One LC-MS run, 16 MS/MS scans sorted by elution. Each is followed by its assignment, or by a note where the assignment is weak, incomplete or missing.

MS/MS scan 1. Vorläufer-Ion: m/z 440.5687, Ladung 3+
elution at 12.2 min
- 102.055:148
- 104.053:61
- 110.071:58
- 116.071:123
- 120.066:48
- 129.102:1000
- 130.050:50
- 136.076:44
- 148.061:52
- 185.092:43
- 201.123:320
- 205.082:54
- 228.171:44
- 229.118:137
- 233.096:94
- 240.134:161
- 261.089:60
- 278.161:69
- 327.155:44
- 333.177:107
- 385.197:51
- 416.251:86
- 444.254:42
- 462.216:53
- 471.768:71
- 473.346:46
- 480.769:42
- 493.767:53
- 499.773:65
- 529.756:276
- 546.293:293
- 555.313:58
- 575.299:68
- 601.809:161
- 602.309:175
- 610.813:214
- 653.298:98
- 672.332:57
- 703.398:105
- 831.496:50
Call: VEMEKKLEKGE (confidence 99%)
Theoretical neutral mass: 1318.6803 Da
Cleavages seen: 10 of 10
Annotation: 148.061: y1, 205.082: y2, 333.177: y3, 462.216: y4, 575.299: y5, 703.398: y6, 831.496: y7, 416.251: y7++, 480.769: y8++, 546.293: y9++, 610.813: y10++, 229.118: b2, 130.050: y1-H2O, 471.768: y8-H2O++, 601.809: y10-H2O++, 201.123: a2, 233.096: internal-EM-CO, 261.089: internal-EM, 102.055: E immonium, 104.053: M immonium, 602.309: y10-H2O++ 13C

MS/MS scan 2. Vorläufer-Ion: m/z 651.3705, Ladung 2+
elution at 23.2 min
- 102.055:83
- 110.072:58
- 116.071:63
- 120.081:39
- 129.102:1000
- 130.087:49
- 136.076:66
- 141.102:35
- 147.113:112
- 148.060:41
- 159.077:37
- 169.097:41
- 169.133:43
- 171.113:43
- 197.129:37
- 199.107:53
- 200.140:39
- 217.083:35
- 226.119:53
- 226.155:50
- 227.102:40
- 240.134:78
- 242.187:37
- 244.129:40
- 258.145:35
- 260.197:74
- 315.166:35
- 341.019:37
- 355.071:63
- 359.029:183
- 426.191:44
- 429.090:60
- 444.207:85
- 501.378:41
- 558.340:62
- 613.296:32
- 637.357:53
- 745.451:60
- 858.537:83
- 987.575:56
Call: ADKEIEDLKIK (confidence 99%)
Theoretical neutral mass: 1300.7238 Da
Cleavages seen: 7 of 10
Annotation: 147.113: y1, 260.197: y2, 501.378: y4, 745.451: y6, 858.537: y7, 987.575: y8, 558.340: y9++, 315.166: b3, 444.207: b4, 129.102: y1-H2O, 130.087: y1-NH3, 242.187: y2-H2O, 159.077: a2, 102.055: E immonium

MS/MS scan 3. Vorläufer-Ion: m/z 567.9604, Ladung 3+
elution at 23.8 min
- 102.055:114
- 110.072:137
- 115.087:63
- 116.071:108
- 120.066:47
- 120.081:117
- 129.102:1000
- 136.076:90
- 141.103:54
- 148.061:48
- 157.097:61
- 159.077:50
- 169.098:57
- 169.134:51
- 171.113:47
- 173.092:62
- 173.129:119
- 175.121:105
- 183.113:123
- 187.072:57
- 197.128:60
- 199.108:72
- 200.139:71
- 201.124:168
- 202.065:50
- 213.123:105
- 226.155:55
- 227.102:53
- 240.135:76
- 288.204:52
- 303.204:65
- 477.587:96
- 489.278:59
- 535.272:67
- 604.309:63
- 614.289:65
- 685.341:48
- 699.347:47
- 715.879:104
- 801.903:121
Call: VGDWRKNIEDKADR (confidence 90%)
Theoretical neutral mass: 1700.8594 Da
Cleavages seen: 6 of 13
Annotation: 175.121: y1, 489.278: y4, 604.309: y5, 715.879: y11++, 477.587: y11+++, 801.903: y13++, 157.097: b2, 129.102: a2, 102.055: E immonium

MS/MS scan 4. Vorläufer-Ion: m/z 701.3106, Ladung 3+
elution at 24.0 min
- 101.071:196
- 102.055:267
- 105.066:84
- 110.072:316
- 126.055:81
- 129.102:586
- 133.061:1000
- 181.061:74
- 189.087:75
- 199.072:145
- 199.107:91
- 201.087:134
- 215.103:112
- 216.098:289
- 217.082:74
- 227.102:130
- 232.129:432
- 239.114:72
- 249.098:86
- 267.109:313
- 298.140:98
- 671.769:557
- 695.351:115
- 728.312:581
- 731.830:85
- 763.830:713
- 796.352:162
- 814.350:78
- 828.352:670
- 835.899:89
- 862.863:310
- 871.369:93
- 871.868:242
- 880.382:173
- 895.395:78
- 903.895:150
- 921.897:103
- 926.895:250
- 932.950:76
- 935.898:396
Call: HEM[Oxidation]EEAQERADIAESQVN (confidence 90%)
Theoretical neutral mass: 2100.9018 Da
Cleavages seen: 8 of 17
Annotation: 133.061: y1, 232.129: y2, 267.109: b2, 671.769: b11++, 728.312: b12++, 763.830: b13++, 828.352: b14++, 871.868: b15++, 935.898: b16++, 215.103: y2-NH3, 249.098: b2-H2O, 862.863: b15-H2O++, 926.895: b16-H2O++, 239.114: a2, 189.087: internal-ES-CO, 199.072: internal-ES-H2O, 201.087: internal-EA, 216.098: internal-SQ, 217.082: internal-ES, 101.071: Q immonium, 102.055: E immonium, 110.072: H immonium

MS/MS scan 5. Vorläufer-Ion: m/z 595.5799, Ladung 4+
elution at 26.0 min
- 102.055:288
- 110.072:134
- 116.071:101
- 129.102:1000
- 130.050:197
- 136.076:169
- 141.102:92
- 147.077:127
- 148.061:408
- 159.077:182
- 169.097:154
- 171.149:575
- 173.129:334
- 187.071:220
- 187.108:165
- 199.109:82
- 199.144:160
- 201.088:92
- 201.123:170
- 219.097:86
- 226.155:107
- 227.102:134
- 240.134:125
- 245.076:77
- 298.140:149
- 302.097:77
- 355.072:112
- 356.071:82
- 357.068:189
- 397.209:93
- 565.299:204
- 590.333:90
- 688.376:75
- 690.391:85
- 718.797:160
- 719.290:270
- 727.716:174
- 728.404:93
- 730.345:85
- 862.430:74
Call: VVDADEMYLKGKLVKKEGGKAT (confidence 60%)
Annotation: 690.391: y7, 727.716: y20+++, 199.144: b2, 102.055: y1-H2O, 171.149: a2, 302.097: internal-DAD, 136.076: Y immonium

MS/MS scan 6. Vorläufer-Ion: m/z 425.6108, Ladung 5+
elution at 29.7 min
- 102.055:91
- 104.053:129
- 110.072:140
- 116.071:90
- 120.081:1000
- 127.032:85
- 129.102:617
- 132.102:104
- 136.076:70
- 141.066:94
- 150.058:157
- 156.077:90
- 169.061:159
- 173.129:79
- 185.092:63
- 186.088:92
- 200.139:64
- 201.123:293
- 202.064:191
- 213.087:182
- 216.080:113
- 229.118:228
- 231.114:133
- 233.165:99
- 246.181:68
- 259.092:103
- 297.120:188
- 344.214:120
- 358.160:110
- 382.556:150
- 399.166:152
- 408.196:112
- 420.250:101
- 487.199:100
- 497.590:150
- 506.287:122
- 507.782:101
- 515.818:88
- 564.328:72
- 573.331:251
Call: VEEEFPDLSKHNNHMAKV (confidence 90%)
Theoretical neutral mass: 2123.0106 Da
Cleavages seen: 5 of 17
Annotation: 246.181: y2, 497.590: y13+++, 229.118: b2, 358.160: b3, 487.199: b4, 201.123: a2, 102.055: E immonium, 104.053: M immonium, 110.072: H immonium, 120.081: F immonium

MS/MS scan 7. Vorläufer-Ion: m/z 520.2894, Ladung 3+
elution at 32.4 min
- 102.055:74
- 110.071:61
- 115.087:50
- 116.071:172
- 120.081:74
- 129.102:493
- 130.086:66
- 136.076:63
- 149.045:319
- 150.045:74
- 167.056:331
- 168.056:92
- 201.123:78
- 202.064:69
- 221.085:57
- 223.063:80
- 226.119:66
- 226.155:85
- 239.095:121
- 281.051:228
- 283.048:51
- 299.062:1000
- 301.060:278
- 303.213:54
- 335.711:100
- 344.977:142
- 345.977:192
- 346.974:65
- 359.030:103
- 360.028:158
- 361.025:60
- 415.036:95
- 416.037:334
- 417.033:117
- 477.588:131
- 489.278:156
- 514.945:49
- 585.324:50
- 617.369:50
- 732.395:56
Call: WRKNIEDKADRK (confidence 90%)
Theoretical neutral mass: 1557.8376 Da
Cleavages seen: 5 of 11
Annotation: 303.213: y2, 489.278: y4, 617.369: y5, 732.395: y6, 585.324: b4, 129.102: y1-H2O, 130.086: y1-NH3, 102.055: E immonium

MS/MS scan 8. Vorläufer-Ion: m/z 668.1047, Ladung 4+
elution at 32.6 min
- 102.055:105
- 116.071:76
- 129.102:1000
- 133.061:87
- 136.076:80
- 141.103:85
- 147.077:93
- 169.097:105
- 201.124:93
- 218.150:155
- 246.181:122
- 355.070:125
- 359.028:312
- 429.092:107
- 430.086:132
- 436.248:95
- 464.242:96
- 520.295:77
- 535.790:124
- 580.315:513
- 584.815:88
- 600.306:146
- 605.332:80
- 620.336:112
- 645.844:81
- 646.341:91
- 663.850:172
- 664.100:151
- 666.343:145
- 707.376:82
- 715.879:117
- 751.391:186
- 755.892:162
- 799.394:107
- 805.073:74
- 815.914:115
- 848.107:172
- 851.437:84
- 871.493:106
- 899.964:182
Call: KKEVKEEPAEAVGDWRKNIEDKA (confidence 90%)
Theoretical neutral mass: 2668.3820 Da
Cleavages seen: 9 of 22
Annotation: 218.150: y2, 580.315: y9++, 666.343: y11++, 715.879: y12++, 751.391: y13++, 815.914: y14++, 851.437: y15++, 899.964: y16++, 600.306: y16+++, 805.073: y21+++, 129.102: b2++, 871.493: b7, 436.248: b7++, 520.295: b9++, 584.815: b10++, 620.336: b11++, 755.892: b14++, 201.124: y2-NH3, 663.850: precursor-NH3++++, 141.103: internal-PA-CO, 169.097: internal-PA, 102.055: E immonium, 664.100: precursor-NH3++++ 13C

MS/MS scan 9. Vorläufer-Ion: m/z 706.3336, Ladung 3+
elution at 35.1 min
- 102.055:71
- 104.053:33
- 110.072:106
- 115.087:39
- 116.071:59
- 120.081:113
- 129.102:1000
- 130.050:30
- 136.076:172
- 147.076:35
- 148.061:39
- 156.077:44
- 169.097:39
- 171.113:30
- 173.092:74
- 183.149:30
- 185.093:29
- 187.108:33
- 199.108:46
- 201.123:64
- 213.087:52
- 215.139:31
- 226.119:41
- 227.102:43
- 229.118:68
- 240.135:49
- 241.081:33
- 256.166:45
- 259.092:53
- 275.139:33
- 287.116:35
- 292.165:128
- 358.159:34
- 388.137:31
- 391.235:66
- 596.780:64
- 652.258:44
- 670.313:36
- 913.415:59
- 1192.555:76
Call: YKVEEEFPDLSKHNNHM (confidence 90%)
Theoretical neutral mass: 2115.9684 Da
Cleavages seen: 6 of 16
Annotation: 287.116: y2, 652.258: y5, 1192.555: y10, 596.780: y10++, 670.313: y11++, 913.415: y15++, 292.165: b2, 391.235: b3, 275.139: b2-NH3, 358.159: internal-VEE, 388.137: internal-EEE, 102.055: E immonium, 104.053: M immonium, 110.072: H immonium, 120.081: F immonium, 136.076: Y immonium

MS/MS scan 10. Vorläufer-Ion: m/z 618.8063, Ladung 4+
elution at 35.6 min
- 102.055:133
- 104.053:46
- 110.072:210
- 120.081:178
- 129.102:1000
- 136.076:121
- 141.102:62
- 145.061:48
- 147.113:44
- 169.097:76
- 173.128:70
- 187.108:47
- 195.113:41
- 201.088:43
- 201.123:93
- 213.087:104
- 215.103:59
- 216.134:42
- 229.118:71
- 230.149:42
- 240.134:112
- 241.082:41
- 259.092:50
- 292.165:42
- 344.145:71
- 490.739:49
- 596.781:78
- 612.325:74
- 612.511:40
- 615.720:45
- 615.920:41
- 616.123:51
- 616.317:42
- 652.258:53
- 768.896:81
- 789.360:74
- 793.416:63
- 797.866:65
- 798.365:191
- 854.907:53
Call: KLNYKVEEEFPDLSKHNNHM (confidence 60%)
Annotation: 652.258: y5, 490.739: y8++, 596.781: y10++, 102.055: E immonium, 104.053: M immonium, 110.072: H immonium, 120.081: F immonium, 136.076: Y immonium

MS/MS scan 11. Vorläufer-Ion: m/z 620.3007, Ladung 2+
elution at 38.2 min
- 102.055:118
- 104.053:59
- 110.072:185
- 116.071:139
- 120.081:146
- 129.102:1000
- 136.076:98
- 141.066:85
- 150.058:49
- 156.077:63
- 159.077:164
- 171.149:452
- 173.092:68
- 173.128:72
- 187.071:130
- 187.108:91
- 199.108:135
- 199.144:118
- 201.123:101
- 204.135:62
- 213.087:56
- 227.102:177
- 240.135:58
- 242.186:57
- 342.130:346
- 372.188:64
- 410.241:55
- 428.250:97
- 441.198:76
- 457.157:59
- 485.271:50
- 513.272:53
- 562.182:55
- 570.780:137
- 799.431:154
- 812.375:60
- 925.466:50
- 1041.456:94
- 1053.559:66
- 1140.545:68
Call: VVDADEMYLKG (confidence 90%)
Theoretical neutral mass: 1238.5853 Da
Cleavages seen: 3 of 10
Annotation: 204.135: y2, 1041.456: y9, 1140.545: y10, 199.144: b2, 187.108: y2-NH3, 171.149: a2, 102.055: E immonium, 104.053: M immonium, 136.076: Y immonium

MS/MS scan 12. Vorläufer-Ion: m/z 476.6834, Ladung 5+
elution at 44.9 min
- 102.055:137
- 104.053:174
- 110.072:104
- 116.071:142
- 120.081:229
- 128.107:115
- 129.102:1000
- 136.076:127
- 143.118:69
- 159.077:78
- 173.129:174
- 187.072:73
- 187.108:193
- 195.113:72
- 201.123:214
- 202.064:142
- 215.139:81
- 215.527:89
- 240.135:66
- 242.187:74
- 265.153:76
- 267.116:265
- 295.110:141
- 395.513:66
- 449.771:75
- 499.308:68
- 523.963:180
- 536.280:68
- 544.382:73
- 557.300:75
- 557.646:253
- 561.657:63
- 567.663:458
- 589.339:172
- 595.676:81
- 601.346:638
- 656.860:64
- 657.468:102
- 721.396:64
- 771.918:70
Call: ADKEIEDLKIKVVDLAGVKKPA (confidence 60%)
Annotation: 187.108: y2, 449.771: y9++, 499.308: y10++, 187.072: b2, 557.300: b5, 159.077: a2, 102.055: E immonium

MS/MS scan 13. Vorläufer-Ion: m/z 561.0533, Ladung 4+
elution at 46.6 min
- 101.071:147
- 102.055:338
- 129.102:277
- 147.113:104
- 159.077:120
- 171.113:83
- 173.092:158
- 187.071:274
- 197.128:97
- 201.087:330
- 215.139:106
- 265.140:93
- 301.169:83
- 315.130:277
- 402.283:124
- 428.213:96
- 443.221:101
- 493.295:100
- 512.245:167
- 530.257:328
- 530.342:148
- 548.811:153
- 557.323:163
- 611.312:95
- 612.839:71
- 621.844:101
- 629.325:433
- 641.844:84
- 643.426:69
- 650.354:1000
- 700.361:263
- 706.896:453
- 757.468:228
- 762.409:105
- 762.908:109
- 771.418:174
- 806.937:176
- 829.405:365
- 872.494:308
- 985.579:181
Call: KQADSVAELGEQIDNLQRVK (confidence 99%)
Theoretical neutral mass: 2240.1761 Da
Cleavages seen: 15 of 19
Annotation: 147.113: y1, 402.283: y3, 530.342: y4, 643.426: y5, 757.468: y6, 872.494: y7, 985.579: y8, 493.295: y8++, 557.323: y9++, 621.844: y10++, 650.354: y11++, 706.896: y12++, 771.418: y13++, 806.937: y14++, 443.221: b4, 530.257: b5, 629.325: b6, 700.361: b7, 829.405: b8, 129.102: y1-H2O, 548.811: y9-NH3++, 612.839: y10-H2O++, 641.844: y11-NH3++, 762.409: y13-H2O++, 762.908: y13-NH3++, 512.245: b5-H2O, 611.312: b6-H2O, 159.077: internal-AD-CO, 171.113: internal-VA, 173.092: internal-AE-CO, 187.071: internal-AD, 201.087: internal-AE, 315.130: internal-QAD, 428.213: internal-LGEQ, 101.071: Q immonium, 102.055: E immonium

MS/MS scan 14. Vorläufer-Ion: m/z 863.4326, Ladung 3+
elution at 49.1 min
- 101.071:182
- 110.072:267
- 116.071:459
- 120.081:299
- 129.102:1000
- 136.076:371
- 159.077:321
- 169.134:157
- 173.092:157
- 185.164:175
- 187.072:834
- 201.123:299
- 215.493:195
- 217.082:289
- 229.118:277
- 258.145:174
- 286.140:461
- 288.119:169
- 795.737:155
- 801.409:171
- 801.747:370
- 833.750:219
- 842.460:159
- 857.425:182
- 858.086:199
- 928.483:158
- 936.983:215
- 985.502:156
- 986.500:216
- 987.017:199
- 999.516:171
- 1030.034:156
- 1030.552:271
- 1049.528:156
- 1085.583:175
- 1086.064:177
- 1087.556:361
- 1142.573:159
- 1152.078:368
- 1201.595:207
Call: GEVEDSVQEARNAEEKAKKAITDA (confidence 60%)
Annotation: 936.983: y17++, 1030.034: y19++, 1087.556: y20++, 1152.078: y21++, 1201.595: y22++, 801.409: y22+++, 187.072: b2, 286.140: b3, 288.119: y3-H2O, 928.483: y17-NH3++, 159.077: a2, 258.145: a3, 857.425: precursor-H2O+++, 101.071: Q immonium, 801.747: y22+++ 13C

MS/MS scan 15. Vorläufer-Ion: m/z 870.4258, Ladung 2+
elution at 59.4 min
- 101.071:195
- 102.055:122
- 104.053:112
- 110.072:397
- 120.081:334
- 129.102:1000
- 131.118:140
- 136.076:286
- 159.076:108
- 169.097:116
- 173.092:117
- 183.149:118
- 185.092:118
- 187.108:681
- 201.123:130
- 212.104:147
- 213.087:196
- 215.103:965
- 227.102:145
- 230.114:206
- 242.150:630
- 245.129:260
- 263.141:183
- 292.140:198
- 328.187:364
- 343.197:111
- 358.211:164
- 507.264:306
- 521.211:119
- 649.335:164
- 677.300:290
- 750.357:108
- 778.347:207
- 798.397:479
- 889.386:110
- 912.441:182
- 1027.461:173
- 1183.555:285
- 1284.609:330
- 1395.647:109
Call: DVIQTGVDNPGHPFIM (confidence 99%)
Theoretical neutral mass: 1738.8349 Da
Cleavages seen: 9 of 15
Annotation: 263.141: y2, 507.264: y4, 798.397: y7, 912.441: y8, 1027.461: y9, 1183.555: y11, 1284.609: y12, 215.103: b2, 328.187: b3, 1395.647: y13-NH3, 187.108: a2, 159.076: internal-TG, 212.104: internal-NP, 230.114: internal-QT, 242.150: internal-IQ, 245.129: internal-PF, 292.140: internal-PGH, 343.197: internal-IQT, 358.211: internal-PFI, 101.071: Q immonium, 104.053: M immonium, 110.072: H immonium, 120.081: F immonium

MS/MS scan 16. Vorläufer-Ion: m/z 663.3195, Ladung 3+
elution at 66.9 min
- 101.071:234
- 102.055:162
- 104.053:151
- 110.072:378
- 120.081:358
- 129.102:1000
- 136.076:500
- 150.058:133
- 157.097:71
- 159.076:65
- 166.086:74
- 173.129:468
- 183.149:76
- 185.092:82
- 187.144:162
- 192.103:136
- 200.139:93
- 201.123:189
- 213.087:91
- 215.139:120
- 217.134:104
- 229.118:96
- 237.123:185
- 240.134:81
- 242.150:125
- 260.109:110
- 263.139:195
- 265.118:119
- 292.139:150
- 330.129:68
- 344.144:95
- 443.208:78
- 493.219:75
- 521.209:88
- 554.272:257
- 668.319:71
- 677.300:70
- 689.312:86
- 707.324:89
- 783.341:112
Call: YTLDDVIQTGVDNPGHPF (confidence 90%)
Theoretical neutral mass: 1986.9323 Da
Cleavages seen: 7 of 17
Annotation: 166.086: y1, 263.139: y2, 554.272: y5, 668.319: y6, 783.341: y7, 265.118: b2, 707.324: b6, 689.312: b6-H2O, 237.123: a2, 292.139: internal-PGH, 330.129: internal-DDV, 344.144: internal-LDD, 101.071: Q immonium, 110.072: H immonium, 120.081: F immonium, 136.076: Y immonium

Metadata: Sample from Siniperca chuatsi. The sample: material: fermented fish (Chouguiyu); treatment: spontaneous fermentation; time: 8 days fermentation; extract: peptide extract (0.01 M HCl, ethanol deproteinised). Keep in mind that nobody digested this sample with a protease before measuring it. Fragmentation by HCD; spectra measured on Q Exactive HF.